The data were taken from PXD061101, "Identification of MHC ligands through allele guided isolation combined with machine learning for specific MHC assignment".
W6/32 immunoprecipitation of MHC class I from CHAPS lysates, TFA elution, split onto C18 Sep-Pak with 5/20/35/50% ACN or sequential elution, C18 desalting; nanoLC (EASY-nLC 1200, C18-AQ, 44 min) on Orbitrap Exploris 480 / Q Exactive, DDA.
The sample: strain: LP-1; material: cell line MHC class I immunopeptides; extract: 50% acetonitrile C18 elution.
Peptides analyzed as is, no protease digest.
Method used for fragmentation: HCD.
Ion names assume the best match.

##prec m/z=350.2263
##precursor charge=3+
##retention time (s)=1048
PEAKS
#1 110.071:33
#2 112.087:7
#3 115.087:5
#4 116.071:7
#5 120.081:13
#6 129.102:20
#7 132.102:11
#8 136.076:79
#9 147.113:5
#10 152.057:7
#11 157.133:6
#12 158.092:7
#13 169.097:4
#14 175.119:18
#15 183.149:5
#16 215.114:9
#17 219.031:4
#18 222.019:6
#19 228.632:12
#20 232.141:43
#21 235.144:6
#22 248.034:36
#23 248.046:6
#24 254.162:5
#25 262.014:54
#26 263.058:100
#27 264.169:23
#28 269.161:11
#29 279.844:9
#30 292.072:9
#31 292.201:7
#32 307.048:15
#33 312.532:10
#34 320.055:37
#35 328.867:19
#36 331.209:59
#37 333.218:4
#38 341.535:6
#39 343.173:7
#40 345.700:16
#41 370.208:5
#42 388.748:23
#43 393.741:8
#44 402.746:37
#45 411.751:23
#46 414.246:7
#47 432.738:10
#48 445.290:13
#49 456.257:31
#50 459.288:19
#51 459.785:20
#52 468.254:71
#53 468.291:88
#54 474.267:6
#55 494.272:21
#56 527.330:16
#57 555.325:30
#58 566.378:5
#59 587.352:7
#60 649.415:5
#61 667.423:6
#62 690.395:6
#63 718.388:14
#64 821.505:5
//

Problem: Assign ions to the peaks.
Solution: y_1 +L (132.102), y_2 +H (269.161), y_3 +T (370.208), y_8(2+) (468.291), y_8(3+) (312.532), b_5 (566.378), b_8(2+) +ITH (459.288), y_7-NH3 (821.505), b_3-H2O(2+) (175.119), a_2 (183.149), H immonium (110.071), R-NH3 immonium (112.087)

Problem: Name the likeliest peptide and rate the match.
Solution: LPRKAITHL (98%)
Looks chimeric with: LARDVYVGR/3 at m/z 350.20, with y_2 (232.141), y_3 (331.209), b_4 (456.257), y_4 (494.272), b_5 (555.325), b_6 (718.388)